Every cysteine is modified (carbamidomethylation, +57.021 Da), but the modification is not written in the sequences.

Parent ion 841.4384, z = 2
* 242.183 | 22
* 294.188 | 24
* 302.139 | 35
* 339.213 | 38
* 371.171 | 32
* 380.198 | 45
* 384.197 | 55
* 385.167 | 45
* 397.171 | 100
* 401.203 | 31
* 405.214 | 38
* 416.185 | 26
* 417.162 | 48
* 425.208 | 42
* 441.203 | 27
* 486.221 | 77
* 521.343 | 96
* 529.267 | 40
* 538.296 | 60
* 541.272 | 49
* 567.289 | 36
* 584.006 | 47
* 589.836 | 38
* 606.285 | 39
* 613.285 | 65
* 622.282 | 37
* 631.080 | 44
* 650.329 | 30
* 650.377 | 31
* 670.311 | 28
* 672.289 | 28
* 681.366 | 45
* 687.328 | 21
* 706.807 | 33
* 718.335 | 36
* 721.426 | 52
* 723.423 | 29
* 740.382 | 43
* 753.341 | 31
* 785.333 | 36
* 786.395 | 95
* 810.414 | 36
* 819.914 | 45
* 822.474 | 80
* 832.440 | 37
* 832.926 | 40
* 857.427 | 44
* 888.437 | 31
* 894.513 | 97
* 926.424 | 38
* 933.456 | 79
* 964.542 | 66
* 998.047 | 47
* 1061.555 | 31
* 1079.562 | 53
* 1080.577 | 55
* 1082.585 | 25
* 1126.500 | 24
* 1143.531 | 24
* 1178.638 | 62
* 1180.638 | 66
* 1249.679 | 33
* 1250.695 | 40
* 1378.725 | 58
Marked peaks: y4 521.343, y5 +E 650.377, y6 +A 721.426, y7 +T 822.474, y9 +AA 964.542, y10 +D 1079.562, y11 +V 1178.638, y11^2 589.836, y12 +A 1249.679, y13 +E 1378.725, y14^2 +T 740.382, b7 718.335, y10-H2O 1061.555, b5-H2O 486.221, b12-H2O 1143.531, precursor-H2O^2 832.440, precursor-NH3^2 832.926, TEAV internal 401.203
Peptide call: TTTEAVDAATAEKVFK (99%)
Mods: none
Elemental formula: C73H120N18O27
Theoretical neutral mass: 1680.8570 Da
Cleavages seen: 10 of 15
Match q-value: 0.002
Protein match: Immunoglobulin G-binding protein G (spg, P06654)
Residues: 242-257
Neutral mass: 1680.862 Da

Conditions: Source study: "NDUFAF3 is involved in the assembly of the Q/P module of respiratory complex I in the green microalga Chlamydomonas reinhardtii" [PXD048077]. Taxon: Chlamydomonas reinhardtii. Digest: trypsin. Instrument = Q Exactive.